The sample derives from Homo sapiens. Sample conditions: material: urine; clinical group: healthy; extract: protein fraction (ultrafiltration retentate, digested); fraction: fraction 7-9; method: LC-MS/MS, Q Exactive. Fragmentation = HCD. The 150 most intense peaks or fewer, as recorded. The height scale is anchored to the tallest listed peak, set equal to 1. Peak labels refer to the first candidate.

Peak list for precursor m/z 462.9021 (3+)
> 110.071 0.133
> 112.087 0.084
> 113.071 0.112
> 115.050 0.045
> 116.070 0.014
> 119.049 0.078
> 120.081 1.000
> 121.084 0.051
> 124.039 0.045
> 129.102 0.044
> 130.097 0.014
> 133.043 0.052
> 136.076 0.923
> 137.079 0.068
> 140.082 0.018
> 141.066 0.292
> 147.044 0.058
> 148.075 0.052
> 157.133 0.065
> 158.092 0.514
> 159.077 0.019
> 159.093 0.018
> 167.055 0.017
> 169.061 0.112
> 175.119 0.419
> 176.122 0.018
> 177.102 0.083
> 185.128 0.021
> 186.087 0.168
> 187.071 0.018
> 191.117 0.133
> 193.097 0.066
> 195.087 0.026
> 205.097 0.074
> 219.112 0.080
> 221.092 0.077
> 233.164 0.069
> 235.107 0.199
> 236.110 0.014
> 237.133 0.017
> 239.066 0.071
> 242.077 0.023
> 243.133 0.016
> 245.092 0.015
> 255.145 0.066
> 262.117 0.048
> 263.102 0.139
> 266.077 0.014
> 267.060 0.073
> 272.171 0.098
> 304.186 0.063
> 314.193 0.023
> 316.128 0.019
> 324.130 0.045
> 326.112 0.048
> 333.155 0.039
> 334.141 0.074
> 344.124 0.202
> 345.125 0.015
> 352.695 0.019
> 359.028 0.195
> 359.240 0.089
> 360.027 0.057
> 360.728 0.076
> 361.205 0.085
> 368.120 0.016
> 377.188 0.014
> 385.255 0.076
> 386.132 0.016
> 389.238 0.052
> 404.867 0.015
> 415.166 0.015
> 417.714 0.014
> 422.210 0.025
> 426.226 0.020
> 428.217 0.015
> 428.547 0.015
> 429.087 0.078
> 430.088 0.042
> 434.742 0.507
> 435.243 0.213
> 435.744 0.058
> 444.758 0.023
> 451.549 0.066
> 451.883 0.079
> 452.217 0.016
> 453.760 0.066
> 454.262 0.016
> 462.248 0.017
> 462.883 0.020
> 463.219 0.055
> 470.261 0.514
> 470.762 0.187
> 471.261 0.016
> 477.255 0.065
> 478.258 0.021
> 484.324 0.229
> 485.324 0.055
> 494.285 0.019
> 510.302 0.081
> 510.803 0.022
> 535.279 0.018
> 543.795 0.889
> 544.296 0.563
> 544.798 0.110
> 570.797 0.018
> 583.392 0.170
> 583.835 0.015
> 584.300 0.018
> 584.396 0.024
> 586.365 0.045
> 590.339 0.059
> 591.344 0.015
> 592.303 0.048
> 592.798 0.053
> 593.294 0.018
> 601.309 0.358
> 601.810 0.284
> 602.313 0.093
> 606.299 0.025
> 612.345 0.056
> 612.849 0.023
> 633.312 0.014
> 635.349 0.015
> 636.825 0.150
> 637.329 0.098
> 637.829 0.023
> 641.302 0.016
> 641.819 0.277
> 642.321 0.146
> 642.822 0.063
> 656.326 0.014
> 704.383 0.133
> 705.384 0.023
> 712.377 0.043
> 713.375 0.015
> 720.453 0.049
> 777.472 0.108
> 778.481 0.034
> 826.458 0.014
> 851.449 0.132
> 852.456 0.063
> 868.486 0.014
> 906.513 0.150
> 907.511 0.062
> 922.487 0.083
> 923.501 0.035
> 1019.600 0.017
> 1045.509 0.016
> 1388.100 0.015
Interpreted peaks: 120.081 [imm(F)], 136.076 [imm(Y)], 543.795 [y8++], 544.296 [y8++ M+1], 470.261 [y7++], 158.092 [a2], 434.742 [y6++], 175.119 [y1], 601.309 [y9++], 601.810 [y9++ M+1], 435.243 [y6++ M+1], 235.107 [DF-CO internal], 470.762 [y7++ M+1], 186.087 [b2], 636.825 [y10++], 263.102 [DF internal], 191.117 [FA-CO internal], 704.383 [y5-NH3], 851.449 [y6-NH3], 169.061 [b2-NH3], 544.798 [y8++ M+2], 637.329 [y10++ M+1], 602.313 [y9++ M+2], 361.205 [y5++], 112.087 [imm(R-NH3)], 922.487 [y7-NH3], 219.112 [FA internal], 334.141 [ADF internal], 137.079 [imm(Y) M+1], 477.255 [y3-NH3], 304.186 [y4++], 852.456 [y6-NH3 M+1], 590.339 [y4-NH3], 435.744 [y6++ M+2], 592.798 [y9-NH3++], 121.084 [imm(F) M+1], 592.303 [y9-H2O++], 262.117 [FN internal], 333.155 [AFN internal], 637.829 [y10++ M+2], 314.193 [y2-NH3], 705.384 [y5-NH3 M+1], 478.258 [y3-NH3 M+1], 426.226 [y6-NH3++], 159.077 [AD-CO internal], 352.695 [y5-NH3++], 494.285 [y3], 535.279 [y8-NH3++], 593.294 [y9-NH3++ M+1], 176.122 [y1 M+1], 187.071 [AD internal], 471.261 [y7++ M+2], 591.344 [y4-NH3 M+1], 236.110 [DF-CO internal M+1]
Possible peptides: {"NADFAFNLYRR": "almost certain"}
Formula: C63H91N19O17
Calculated monoisotopic mass: 1385.6840 Da
Share of listed intensity explained: 63%
Backbone bonds with an ion: 9 of 10
Measured neutral mass: 1385.684 Da
Residues whose order the peaks leave open: Y9-R10